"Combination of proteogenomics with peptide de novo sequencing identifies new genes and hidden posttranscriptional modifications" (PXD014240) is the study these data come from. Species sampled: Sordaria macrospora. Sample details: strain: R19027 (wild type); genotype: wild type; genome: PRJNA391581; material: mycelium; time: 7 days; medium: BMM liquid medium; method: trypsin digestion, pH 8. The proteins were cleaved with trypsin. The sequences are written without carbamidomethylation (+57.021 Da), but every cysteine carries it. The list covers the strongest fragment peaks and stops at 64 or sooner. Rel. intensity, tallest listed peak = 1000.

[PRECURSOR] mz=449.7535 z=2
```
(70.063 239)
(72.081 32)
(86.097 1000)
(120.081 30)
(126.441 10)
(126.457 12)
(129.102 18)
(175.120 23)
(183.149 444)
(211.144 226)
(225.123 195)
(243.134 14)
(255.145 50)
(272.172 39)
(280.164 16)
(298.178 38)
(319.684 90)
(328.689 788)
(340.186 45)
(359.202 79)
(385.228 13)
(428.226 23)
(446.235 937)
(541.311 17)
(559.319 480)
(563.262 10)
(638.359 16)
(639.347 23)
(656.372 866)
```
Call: [+42.0106]-SLPLSSPR
Confidence in the match: 99%
Calculated mass: 897.4920 Da; Precursor mass error: +0.5 ppm; Explained intensity: 94%; Backbone bonds with an ion: 7 of 7; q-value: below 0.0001; Measured neutral mass: 897.492 Da; Order not shown by the fragments: none
Peak annotations:
imm. L/I 86.097
y1 175.120
int(LP-CO) 183.149
int(LP) 211.144
b2-H2O 225.123
b2 243.134
y2-NH3 255.145
y2 272.172
y5++ 280.164
int(PLS) 298.178
y6-H2O++ 319.684
y6++ 328.689
b3 340.186
y3 359.202
y7++ 385.228
y4-H2O 428.226
y4 446.235
y5-H2O 541.311
y5 559.319
y6-H2O 638.359
y6-NH3 639.347
y6 656.372